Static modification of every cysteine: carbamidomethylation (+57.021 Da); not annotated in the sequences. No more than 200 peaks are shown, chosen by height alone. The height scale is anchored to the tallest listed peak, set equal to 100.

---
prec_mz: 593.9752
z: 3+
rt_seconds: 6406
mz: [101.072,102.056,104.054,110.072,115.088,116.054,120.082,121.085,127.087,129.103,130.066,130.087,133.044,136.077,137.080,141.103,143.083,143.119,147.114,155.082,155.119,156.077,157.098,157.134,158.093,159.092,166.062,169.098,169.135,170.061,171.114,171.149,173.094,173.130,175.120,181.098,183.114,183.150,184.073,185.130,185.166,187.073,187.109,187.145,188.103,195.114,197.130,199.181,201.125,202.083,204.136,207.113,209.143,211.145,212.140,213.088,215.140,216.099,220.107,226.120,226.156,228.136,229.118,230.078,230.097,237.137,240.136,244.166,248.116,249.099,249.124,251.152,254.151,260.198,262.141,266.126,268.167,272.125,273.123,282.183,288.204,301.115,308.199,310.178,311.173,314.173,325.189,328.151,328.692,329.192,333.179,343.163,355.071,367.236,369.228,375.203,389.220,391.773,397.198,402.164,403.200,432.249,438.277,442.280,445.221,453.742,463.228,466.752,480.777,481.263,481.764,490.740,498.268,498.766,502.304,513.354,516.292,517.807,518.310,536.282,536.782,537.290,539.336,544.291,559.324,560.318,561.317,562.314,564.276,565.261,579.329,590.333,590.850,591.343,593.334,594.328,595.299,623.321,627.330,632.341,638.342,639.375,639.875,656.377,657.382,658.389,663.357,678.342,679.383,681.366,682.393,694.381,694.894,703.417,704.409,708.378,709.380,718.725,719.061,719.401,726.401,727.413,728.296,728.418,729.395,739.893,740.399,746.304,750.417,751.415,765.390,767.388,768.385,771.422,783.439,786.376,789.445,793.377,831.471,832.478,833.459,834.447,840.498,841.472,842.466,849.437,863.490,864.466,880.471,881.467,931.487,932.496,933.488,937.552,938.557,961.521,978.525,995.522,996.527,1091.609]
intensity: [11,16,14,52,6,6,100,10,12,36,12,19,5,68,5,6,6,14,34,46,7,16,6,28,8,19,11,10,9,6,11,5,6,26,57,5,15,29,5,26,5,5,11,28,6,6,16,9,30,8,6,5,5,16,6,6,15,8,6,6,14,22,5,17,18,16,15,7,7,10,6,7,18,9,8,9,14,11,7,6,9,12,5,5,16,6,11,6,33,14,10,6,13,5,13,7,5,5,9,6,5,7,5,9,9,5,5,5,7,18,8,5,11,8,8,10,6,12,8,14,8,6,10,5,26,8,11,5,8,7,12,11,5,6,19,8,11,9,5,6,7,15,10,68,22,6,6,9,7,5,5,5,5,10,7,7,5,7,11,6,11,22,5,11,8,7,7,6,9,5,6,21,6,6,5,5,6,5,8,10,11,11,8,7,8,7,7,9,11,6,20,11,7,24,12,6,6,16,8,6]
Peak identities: 175.12 y1 +R, 389.22 y3 +VD, 195.11 y3^2, 502.30 y4 +L, 559.32 y5 +G, 656.38 y6 +P, 328.69 y6^2, 727.41 y7 +A, 840.50 y8 +L, 937.55 y9 +P, 517.81 y10^2 +P, 230.08 b2 +ND, 301.12 b3 +A, 402.16 b4 +T, 158.09 y1-NH3, 681.37 y13-NH3^2, 202.08 a2, 273.12 a3, 159.09 Imm-W, 329.19 y6^2 isotope, 518.31 y10^2 isotope, 657.38 y6 isotope, 658.39 y6 2nd isotope, 728.42 y7 isotope, 938.56 y9 isotope
Likeliest peptide: NDATWTGPPLAPGLVDR
Match probability: 0.99
PTMs: none
Molecular formula: C79H122N22O25
Calculated mass: 1778.8951 Da
Precursor error: +4.8 ppm
Bond coverage: 12 of 16
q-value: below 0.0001
Protein: Malate synthase (MLS1, Q5APD2)
Protein's organism: Candida albicans
Observed mass: 1778.904 Da
Order not fixed by the main ion series: N1-D2, W5-G7, V15-D16

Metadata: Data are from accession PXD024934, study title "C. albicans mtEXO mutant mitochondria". Sample species: Candida albicans. Sample details: material: isolated mitochondria; extract: FASP trypsin digest. The digest was prepared with trypsin. Acquired on LTQ Orbitrap Elite with HCD.